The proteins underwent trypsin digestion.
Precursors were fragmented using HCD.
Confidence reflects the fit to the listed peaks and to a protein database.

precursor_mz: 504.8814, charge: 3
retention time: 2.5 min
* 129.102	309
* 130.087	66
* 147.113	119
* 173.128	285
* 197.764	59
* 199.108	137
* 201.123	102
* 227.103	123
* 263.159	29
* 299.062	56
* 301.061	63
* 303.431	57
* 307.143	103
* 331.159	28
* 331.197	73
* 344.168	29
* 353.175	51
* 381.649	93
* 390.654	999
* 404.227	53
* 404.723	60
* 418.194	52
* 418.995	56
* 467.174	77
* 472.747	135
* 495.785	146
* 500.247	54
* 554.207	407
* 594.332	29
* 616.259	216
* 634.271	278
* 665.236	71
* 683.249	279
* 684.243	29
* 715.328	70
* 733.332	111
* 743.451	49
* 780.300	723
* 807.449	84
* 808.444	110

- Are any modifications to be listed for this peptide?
  Yes, modified as follows: carbamidomethylation on C11 and carbamidomethylation on C12.

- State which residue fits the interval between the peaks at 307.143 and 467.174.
  The gap equals 160.031 and corresponds to cysteine (C) with carbamidomethylation, which has a residue mass of 160.031.

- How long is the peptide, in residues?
  It has 13 residues.

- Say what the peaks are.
  147.113: y1; 307.143: y2; 467.174: y3; 554.207: y4; 683.249: y5; 780.300: y6; 390.654: y6 2+; 331.159: b3; 418.194: b4; 634.271: b6; 733.332: b7; 129.102: y1-H2O; 130.087: y1-NH3; 665.236: y5-H2O; 381.649: y6-H2O 2+; 616.259: b6-H2O; 715.328: b7-H2O; 199.108: int. PE-CO; 227.103: int. PE

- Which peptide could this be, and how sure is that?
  {"SDKSESVPESC[+57.0215]C[+57.0215]K": 0.99}

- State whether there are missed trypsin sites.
  1: after K3.

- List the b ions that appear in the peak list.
  b3, b4, b6 and b7.

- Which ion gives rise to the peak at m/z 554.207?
  The identity of the m/z 554.207 peak is y4: the last 4 residues (SCCK), charge 1+.

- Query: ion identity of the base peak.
  That's y6 2+ at m/z 390.654, in other words the last 6 residues (PESCCK), charge 2+.